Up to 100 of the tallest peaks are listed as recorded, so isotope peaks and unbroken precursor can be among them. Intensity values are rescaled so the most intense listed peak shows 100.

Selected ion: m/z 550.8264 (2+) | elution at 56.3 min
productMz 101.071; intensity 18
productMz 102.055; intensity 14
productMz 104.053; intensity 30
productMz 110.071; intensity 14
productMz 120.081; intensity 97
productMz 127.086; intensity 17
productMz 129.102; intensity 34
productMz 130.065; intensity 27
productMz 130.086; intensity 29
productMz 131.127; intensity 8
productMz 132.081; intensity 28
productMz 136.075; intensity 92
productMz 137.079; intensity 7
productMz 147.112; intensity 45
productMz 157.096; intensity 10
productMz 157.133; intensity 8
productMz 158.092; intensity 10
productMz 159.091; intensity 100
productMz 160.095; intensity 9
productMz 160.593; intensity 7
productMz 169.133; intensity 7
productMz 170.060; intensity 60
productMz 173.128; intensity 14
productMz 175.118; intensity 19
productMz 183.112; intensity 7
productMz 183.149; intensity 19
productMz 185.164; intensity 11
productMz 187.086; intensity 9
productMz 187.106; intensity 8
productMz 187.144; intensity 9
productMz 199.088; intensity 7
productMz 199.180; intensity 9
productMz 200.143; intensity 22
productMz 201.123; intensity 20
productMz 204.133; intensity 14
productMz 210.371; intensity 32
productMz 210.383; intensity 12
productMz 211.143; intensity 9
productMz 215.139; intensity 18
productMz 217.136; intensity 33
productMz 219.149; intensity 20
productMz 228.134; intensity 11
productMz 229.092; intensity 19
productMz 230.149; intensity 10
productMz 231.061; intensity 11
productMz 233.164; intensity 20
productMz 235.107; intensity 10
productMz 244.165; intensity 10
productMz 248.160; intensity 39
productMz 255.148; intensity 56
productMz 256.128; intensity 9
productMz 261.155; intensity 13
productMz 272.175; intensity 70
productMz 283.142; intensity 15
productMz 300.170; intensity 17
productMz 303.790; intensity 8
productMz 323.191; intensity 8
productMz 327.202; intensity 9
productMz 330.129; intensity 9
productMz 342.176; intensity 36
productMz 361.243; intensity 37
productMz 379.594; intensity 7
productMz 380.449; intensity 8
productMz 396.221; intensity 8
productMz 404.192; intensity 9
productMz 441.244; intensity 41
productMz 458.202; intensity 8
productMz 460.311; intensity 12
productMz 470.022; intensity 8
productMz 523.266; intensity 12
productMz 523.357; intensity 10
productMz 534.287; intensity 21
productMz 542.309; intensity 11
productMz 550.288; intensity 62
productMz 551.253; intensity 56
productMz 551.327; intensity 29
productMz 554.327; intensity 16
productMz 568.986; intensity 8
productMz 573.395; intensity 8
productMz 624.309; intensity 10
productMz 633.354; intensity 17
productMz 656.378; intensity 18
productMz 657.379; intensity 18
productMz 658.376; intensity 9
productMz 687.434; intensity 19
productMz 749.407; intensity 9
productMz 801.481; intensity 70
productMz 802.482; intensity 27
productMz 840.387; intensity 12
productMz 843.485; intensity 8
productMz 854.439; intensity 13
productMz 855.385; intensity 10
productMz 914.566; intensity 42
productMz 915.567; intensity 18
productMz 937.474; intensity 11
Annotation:
* 147.11 = y1 +K
* 248.16 = y2 +T
* 361.24 = y3 +I
* 460.31 = y4 +V
* 573.40 = y5 +L
* 687.43 = y6 +N
* 801.48 = y7 +N
* 914.57 = y8 +L
* 300.17 = b2 +WL
* 129.10 = y1-H2O
* 130.09 = y1-NH3
* 230.15 = y2-H2O
* 624.31 = b5-NH3
* 272.18 = a2
* 542.31 = precursor-NH3^2
* 327.20 = int(NLV)
* 342.18 = int(LNN)
* 441.24 = int(NNLV)
* 159.09 = imm W
* 160.10 = imm W 13C
* 802.48 = y7 13C
* 915.57 = y8 13C
Call: WLNNLVITK, probability 99%
Calculated monoisotopic mass: 1099.6390 Da
Mass error: -0.7 ppm
Source protein: Titin-like isoform X8 (LOC116288075, A0A6P8H5C3)
Location: 6733-6741
Observed mass: 1099.638 Da

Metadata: The sample originates from Actinia fragacea. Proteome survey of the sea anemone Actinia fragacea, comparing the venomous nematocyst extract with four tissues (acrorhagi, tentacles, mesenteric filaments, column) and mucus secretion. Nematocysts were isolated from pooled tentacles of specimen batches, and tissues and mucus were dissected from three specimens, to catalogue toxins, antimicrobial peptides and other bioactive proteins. Sample conditions: material: nematocysts; extract: SDT buffer protein extract, trypsin digest. The digest was prepared with trypsin. Run on Q Exactive HF.